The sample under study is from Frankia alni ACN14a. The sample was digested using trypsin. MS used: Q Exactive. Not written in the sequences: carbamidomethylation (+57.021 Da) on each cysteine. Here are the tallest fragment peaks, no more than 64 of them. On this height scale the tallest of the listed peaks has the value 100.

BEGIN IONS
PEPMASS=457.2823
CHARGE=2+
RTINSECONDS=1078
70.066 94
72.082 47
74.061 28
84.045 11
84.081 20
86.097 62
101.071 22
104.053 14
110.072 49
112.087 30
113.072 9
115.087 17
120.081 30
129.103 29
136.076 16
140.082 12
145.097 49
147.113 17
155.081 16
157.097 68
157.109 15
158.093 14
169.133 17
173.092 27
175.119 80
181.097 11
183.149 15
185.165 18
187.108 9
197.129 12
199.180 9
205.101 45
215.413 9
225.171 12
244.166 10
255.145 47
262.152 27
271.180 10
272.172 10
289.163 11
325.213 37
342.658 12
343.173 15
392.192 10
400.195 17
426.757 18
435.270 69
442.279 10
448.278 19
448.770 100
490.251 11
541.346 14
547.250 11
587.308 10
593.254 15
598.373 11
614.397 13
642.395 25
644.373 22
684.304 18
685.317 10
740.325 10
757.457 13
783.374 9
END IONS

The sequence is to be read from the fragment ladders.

The precursor is at m/z 457.2823, its charge is 2+, and its neutral mass is 912.550 Da.

Start at 19.018 (water plus a proton) and follow the y series from the C-terminus:
y1 175.119: +156.101 = R
y2 272.172: +97.053 = P
y 644.373: +372.201 = a gap of unknown composition
y 757.457: +113.084 = L/I
The whole peptide (MH+) lies 156.10 above the last y ion, matching R

In the b series, reading runs from the N-terminus and begins at a proton (1.007):
b 541.346: +540.339 = a gap of unknown composition
b 642.395: +101.049 = T
Whole peptide (MH+, less water) minus the last b ion: 253.15 = a gap consistent with P + R

Across the two ladders, b 541.346 to the complement of y 644.373: 271.15 = a gap of unknown composition

Together the steps give RL[271.15 Da]TPR, with each open stretch written as its mass. Mass does not tell L from I, so L stands for either.

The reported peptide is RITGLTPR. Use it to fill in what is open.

TGL accounts for the 271.15 gap (calc. 271.153).
Peptide mass: 912.550 Da (calculated).

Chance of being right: 95%
Peak identities:
175.119 y1
272.172 y2
644.373 y6
757.457 y7
541.346 b5
271.180 b5++
642.395 b6
157.109 y1-H2O
158.093 y1-NH3
255.145 y2-NH3
614.397 a6
448.278 precursor-H2O++
448.770 precursor-NH3++
70.066 immonium P
74.061 immonium T
86.097 immonium L/I
112.087 immonium R-NH3